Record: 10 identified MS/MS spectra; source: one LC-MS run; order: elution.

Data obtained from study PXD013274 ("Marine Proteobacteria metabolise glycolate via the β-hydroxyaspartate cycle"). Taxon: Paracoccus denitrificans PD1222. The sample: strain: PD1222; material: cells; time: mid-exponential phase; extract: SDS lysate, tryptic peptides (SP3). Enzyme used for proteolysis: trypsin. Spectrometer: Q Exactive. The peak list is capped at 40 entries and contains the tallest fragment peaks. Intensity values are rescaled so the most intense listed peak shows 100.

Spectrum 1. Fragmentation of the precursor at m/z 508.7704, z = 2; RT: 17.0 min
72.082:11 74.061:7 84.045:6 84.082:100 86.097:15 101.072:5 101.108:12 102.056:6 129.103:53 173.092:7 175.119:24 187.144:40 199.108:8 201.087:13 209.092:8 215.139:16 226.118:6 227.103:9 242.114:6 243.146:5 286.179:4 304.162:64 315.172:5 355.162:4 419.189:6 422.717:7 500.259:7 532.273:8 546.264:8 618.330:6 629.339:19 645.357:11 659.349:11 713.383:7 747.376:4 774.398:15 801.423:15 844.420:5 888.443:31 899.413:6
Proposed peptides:
* KNELIDER (prob. 0.99)
Mods: none; Intensity explained: 55%; Bond coverage: 7 of 7; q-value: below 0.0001; Measured neutral mass: 1015.526 Da
Annotated peaks:
| m/z | ion |
|---|---|
| 175.119 | y1 |
| 304.162 | y2 |
| 419.189 | y3 |
| 532.273 | y4 |
| 645.357 | y5 |
| 774.398 | y6 |
| 888.443 | y7 |
| 243.146 | b2 |
| 713.383 | b6 |
| 226.118 | b2-NH3 |
| 355.162 | b3-NH3 |
| 101.108 | a1 |
| 500.259 | precursor-NH3^2 |
| 84.045 | immonium E-H2O |
| 84.082 | immonium K-NH3 |
| 86.097 | immonium L/I |
| 102.056 | immonium E |

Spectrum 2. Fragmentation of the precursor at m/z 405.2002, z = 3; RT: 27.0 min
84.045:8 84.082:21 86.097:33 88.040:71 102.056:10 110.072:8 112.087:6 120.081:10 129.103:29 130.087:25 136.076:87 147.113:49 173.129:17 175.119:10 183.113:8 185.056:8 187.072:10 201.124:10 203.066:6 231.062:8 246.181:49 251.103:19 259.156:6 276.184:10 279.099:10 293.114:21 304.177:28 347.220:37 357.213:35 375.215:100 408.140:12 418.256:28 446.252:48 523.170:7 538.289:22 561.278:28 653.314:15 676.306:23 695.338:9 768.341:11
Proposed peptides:
* RFAADDYEVK (prob. 0.99)
Mods: none; Intensity explained: 89%; Bond coverage: 7 of 9; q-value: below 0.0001; Measured neutral mass: 1212.579 Da
Annotated peaks:
| m/z | ion |
|---|---|
| 147.113 | y1 |
| 246.181 | y2 |
| 538.289 | y4 |
| 653.314 | y5 |
| 768.341 | y6 |
| 304.177 | b2 |
| 375.215 | b3 |
| 446.252 | b4 |
| 561.278 | b5 |
| 676.306 | b6 |
| 129.103 | y1-H2O |
| 130.087 | y1-NH3 |
| 357.213 | y3-H2O |
| 276.184 | a2 |
| 347.220 | a3 |
| 418.256 | a4 |
| 187.072 | AD internal |
| 203.066 | DD-CO internal |
| 231.062 | DD internal |
| 251.103 | DY-CO internal |
| 279.099 | DY internal |
| 293.114 | YE internal |
| 408.140 | DYE internal |
| 523.170 | DDYE internal |
| 84.045 | immonium E-H2O |
| 84.082 | immonium K-NH3 |
| 88.040 | immonium D |
| 102.056 | immonium E |
| 112.087 | immonium R-NH3 |
| 120.081 | immonium F |
| 136.076 | immonium Y |

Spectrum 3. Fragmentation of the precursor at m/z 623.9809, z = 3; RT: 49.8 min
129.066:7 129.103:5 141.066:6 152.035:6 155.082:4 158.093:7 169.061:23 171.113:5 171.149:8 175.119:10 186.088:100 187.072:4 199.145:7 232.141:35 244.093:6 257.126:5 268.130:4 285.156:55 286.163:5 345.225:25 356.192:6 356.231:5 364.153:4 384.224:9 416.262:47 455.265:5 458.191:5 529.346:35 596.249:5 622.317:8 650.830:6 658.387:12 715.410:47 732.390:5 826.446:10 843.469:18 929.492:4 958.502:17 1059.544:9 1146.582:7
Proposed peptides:
* GQVVADGPSTDQGELAIGR (prob. 0.99)
Mods: none; Intensity explained: 89%; Bond coverage: 17 of 18; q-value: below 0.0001; Measured neutral mass: 1868.921 Da
Annotated peaks:
| m/z | ion |
|---|---|
| 175.119 | y1 |
| 232.141 | y2 |
| 345.225 | y3 |
| 416.262 | y4 |
| 529.346 | y5 |
| 658.387 | y6 |
| 715.410 | y7 |
| 843.469 | y8 |
| 958.502 | y9 |
| 1059.544 | y10 |
| 1146.582 | y11 |
| 622.317 | y12^2 |
| 650.830 | y13^2 |
| 186.088 | b2 |
| 285.156 | b3 |
| 384.224 | b4 |
| 455.265 | b5 |
| 826.446 | y8-NH3 |
| 169.061 | b2-NH3 |
| 268.130 | b3-NH3 |
| 158.093 | a2 |
| 356.231 | a4 |
| 155.082 | GP internal |
| 171.113 | VA internal |
| 171.149 | VV-CO internal |
| 187.072 | AD internal |
| 199.145 | VV internal |
| 244.093 | DQ internal |

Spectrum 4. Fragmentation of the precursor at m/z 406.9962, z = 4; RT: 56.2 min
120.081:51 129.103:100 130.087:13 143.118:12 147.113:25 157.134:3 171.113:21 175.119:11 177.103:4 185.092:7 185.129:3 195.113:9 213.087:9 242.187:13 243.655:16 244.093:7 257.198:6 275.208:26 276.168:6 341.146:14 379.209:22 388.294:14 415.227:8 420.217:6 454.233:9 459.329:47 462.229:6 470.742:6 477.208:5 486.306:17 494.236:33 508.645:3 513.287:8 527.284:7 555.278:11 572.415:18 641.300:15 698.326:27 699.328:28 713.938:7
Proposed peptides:
* TPDQLKEQLLALKK (prob. 0.99)
Mods: none; Intensity explained: 51%; Bond coverage: 9 of 13; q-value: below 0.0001; Measured neutral mass: 1623.956 Da
Annotated peaks:
| m/z | ion |
|---|---|
| 147.113 | y1 |
| 275.208 | y2 |
| 388.294 | y3 |
| 459.329 | y4 |
| 572.415 | y5 |
| 713.938 | y12^2 |
| 508.645 | y13^3 |
| 555.278 | b5 |
| 470.742 | b8^2 |
| 527.284 | b9^2 |
| 129.103 | y1-H2O |
| 130.087 | y1-NH3 |
| 257.198 | y2-H2O |
| 462.229 | b8-NH3^2 |
| 171.113 | a2 |
| 341.146 | PDQ internal |
| 454.233 | PDQL internal |

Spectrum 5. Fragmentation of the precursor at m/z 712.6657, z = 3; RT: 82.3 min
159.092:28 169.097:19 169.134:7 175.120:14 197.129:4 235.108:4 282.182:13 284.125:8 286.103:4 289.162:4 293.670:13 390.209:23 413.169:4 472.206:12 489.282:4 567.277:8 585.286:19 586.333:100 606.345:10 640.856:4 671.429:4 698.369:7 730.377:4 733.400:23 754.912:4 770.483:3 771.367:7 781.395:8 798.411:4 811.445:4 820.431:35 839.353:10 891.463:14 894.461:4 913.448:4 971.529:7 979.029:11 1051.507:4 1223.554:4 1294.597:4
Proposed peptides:
* TSDPAIWAAGDC[Carbamidomethyl]ASFPVTGGR (prob. 0.99)
Mods: carbamidomethylation on C12; Intensity explained: 81%; Bond coverage: 14 of 20; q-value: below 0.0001; Measured neutral mass: 2134.975 Da
Annotated peaks:
| m/z | ion |
|---|---|
| 175.120 | y1 |
| 289.162 | y3 |
| 390.209 | y4 |
| 489.282 | y5 |
| 586.333 | y6 |
| 293.670 | y6^2 |
| 733.400 | y7 |
| 820.431 | y8 |
| 891.463 | y9 |
| 1051.507 | y10 |
| 1223.554 | y12 |
| 1294.597 | y13 |
| 472.206 | b5 |
| 585.286 | b6 |
| 771.367 | b7 |
| 913.448 | b9 |
| 286.103 | b3-H2O |
| 567.277 | b6-H2O |
| 169.097 | PA internal |
| 169.134 | PV-CO internal |
| 197.129 | PV internal |
| 235.108 | SF internal |
| 282.182 | PAI internal |
| 284.125 | DPA internal |
| 159.092 | immonium W |

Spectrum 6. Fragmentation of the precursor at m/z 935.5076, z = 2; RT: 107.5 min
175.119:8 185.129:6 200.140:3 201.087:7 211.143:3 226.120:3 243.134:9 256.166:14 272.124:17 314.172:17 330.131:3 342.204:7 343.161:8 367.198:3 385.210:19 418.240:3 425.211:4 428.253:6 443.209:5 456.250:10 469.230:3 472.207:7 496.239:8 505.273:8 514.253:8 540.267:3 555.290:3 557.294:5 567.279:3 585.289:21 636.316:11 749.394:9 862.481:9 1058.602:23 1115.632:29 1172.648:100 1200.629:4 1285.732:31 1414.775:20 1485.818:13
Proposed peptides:
* AALEAEIGGPVLLMSGVSR (prob. 0.99)
Mods: none; Intensity explained: 82%; Bond coverage: 13 of 18; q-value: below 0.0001; Measured neutral mass: 1869.001 Da
Annotated peaks:
| m/z | ion |
|---|---|
| 175.119 | y1 |
| 418.240 | y4 |
| 505.273 | y5 |
| 636.316 | y6 |
| 749.394 | y7 |
| 862.481 | y8 |
| 1058.602 | y10 |
| 1115.632 | y11 |
| 1172.648 | y12 |
| 1285.732 | y13 |
| 1414.775 | y14 |
| 1485.818 | y15 |
| 256.166 | b3 |
| 385.210 | b4 |
| 456.250 | b5 |
| 585.289 | b6 |
| 367.198 | b4-H2O |
| 567.279 | b6-H2O |
| 428.253 | a5 |
| 557.294 | a6 |
| 185.129 | AL internal |
| 201.087 | EA internal |
| 243.134 | LE internal |
| 314.172 | ALE internal |
| 330.131 | EAE internal |

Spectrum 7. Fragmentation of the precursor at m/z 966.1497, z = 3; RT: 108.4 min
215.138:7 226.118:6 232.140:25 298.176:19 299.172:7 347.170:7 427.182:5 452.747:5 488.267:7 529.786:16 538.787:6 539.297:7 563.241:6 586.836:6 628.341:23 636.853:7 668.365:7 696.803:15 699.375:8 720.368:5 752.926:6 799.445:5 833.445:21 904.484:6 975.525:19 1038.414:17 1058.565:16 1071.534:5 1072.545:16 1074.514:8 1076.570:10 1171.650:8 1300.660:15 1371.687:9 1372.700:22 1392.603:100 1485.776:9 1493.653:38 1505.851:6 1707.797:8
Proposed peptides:
* HPEAITALAATITLTPGTVSC[Carbamidomethyl]DLSEDGR (prob. 0.90)
Mods: carbamidomethylation on C21; Intensity explained: 68%; Bond coverage: 12 of 27; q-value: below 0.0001; Measured neutral mass: 2895.427 Da
Annotated peaks:
| m/z | ion |
|---|---|
| 232.140 | y2 |
| 347.170 | y3 |
| 563.241 | y5 |
| 1038.414 | y9 |
| 1392.603 | y13 |
| 696.803 | y13^2 |
| 1493.653 | y14 |
| 1707.797 | y16 |
| 720.368 | b7 |
| 833.445 | b8 |
| 904.484 | b9 |
| 452.747 | b9^2 |
| 975.525 | b10 |
| 488.267 | b10^2 |
| 1076.570 | b11 |
| 538.787 | b11^2 |
| 752.926 | b15^2 |
| 1371.687 | y27-NH3^2 |
| 1058.565 | b11-H2O |
| 529.786 | b11-H2O^2 |
| 1171.650 | b12-H2O |
| 636.853 | b13-H2O^2 |
| 215.138 | IT internal |

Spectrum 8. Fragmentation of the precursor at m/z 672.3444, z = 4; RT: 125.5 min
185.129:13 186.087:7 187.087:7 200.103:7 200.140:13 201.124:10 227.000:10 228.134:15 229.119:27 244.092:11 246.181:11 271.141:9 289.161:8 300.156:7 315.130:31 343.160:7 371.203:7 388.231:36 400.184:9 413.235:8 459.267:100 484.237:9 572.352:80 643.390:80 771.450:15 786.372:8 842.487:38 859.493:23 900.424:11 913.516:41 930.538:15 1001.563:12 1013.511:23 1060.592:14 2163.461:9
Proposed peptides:
* AGWSVGDLNLVEANEAFAAQAIAVNR (prob. 0.90)
Mods: none; Intensity explained: 87%; Bond coverage: 12 of 25; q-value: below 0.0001; Measured neutral mass: 2685.348 Da
Annotated peaks:
| m/z | ion |
|---|---|
| 289.161 | y2 |
| 388.231 | y3 |
| 459.267 | y4 |
| 572.352 | y5 |
| 643.390 | y6 |
| 771.450 | y7 |
| 842.487 | y8 |
| 913.516 | y9 |
| 1060.592 | y10 |
| 786.372 | b8 |
| 900.424 | b9 |
| 1013.511 | b10 |
| 371.203 | y3-NH3 |
| 413.235 | y8-NH3^2 |
| 185.129 | AI internal |
| 186.087 | AN internal |
| 200.103 | AQ internal |
| 200.140 | LN-CO internal |
| 201.124 | DL-CO internal |
| 228.134 | LN internal |
| 229.119 | DL internal |
| 244.092 | NE internal |
| 271.141 | AAQ internal |
| 300.156 | VEA internal |
| 315.130 | EAN internal |
| 343.160 | DLN internal |
| 400.184 | GDLN internal |

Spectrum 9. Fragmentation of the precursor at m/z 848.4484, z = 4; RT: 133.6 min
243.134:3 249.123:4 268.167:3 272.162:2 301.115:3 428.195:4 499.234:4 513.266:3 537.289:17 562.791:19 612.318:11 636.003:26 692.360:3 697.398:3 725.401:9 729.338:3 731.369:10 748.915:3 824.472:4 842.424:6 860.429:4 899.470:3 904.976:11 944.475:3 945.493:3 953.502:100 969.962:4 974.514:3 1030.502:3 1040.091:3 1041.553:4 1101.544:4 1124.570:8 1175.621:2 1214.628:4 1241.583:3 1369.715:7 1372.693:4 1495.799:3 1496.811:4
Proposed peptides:
* TFPQMAALLVENGLPPDTPALLAEAVGHPHQR (prob. 0.90)
Mods: none; Intensity explained: 72%; Bond coverage: 11 of 31; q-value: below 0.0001; Measured neutral mass: 3389.764 Da
Annotated peaks:
| m/z | ion |
|---|---|
| 537.289 | y4 |
| 731.369 | y6 |
| 1030.502 | y9 |
| 1101.544 | y10 |
| 1214.628 | y11 |
| 1495.799 | y14 |
| 904.976 | y17^2 |
| 953.502 | y18^2 |
| 636.003 | y18^3 |
| 249.123 | b2 |
| 860.429 | b8 |
| 1372.693 | b13 |
| 729.338 | b7-H2O |
| 842.424 | b8-H2O |
| 268.167 | GLP internal |
| 301.115 | ENG internal |
| 428.195 | PQMA internal |
| 499.234 | PQMAA internal |
| 612.318 | PQMAAL internal |
| 1496.811 | y14 iso1 |

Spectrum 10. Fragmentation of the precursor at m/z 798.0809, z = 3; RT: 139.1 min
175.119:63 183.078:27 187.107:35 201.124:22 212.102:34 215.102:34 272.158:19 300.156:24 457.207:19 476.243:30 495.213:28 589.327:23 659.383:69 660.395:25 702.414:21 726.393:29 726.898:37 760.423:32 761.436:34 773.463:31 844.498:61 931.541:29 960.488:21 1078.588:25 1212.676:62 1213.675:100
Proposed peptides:
* DVLADAEGGLPGPNELAALLTEAR (prob. 0.90)
Mods: none; Intensity explained: 41%; Bond coverage: 8 of 23; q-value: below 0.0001; Measured neutral mass: 2391.221 Da
Annotated peaks:
| m/z | ion |
|---|---|
| 175.119 | y1 |
| 476.243 | y4 |
| 589.327 | y5 |
| 702.414 | y6 |
| 773.463 | y7 |
| 844.498 | y8 |
| 726.393 | y14^2 |
| 215.102 | b2 |
| 187.107 | a2 |
| 300.156 | LAD internal |
| 726.898 | y14^2 iso1 |